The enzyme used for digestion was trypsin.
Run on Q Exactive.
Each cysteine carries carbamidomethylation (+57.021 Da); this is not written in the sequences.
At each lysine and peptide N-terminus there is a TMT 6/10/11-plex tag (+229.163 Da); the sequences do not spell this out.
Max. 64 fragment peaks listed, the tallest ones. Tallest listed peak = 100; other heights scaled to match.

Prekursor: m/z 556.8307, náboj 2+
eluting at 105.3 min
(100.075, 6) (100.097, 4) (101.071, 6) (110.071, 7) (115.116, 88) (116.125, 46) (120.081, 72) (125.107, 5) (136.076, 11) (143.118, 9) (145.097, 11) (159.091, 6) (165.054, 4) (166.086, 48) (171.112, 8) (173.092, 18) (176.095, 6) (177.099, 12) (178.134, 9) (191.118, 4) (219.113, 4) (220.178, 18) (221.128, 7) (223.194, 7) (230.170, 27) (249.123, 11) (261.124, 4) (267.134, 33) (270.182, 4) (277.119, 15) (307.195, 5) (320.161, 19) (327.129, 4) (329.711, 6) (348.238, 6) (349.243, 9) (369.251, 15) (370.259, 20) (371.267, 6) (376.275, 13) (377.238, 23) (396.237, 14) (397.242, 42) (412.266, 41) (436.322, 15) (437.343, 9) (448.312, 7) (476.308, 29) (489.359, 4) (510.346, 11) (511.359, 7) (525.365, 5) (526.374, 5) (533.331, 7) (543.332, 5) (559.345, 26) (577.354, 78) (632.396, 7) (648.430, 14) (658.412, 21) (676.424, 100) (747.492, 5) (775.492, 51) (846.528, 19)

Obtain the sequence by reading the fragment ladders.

Given a precursor m/z of 556.8307 and a charge of 2+, the neutral mass equals 1111.647 Da.

b series (read from the N-terminus; start 1.007, a proton):
b1 377.238: +376.231 = F with the terminal +229.16
b2 476.308: +99.070 = V
b3 577.354: +101.046 = T
b4 676.424: +99.070 = V
b5 775.492: +99.068 = V
b6 846.528: +71.036 = A
Remainder from the last b ion to MH+ minus water: 248.12 = a gap (could be F + T, in either order)

From these steps alone: FVTVVA<gap 248.12>.

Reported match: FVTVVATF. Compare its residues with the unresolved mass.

248.12: TF, 248.116 by calculation
Whole peptide: calculated 1111.648 Da, measured 1111.647.

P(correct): 0.99
Assigned peaks: 120.08 (imm. F) | 143.12 (internal-VA-CO) | 145.10 (internal-AT-CO) | 166.09 (y1+) | 171.11 (internal-VA) | 173.09 (internal-AT) | 230.17 (cleaved tag) | 249.12 (y2-H2O+) | 267.13 (y2+) | 270.18 (internal-VVA) | 320.16 (y3-H2O+) | 349.24 (a1+) | 377.24 (b1+) | 448.31 (a2+) | 476.31 (b2+) | 559.35 (b3-H2O+) | 577.35 (b3+) | 648.43 (a4+) | 658.41 (b4-H2O+) | 676.42 (b4+) | 747.49 (a5+) | 775.49 (b5+) | 846.53 (b6+)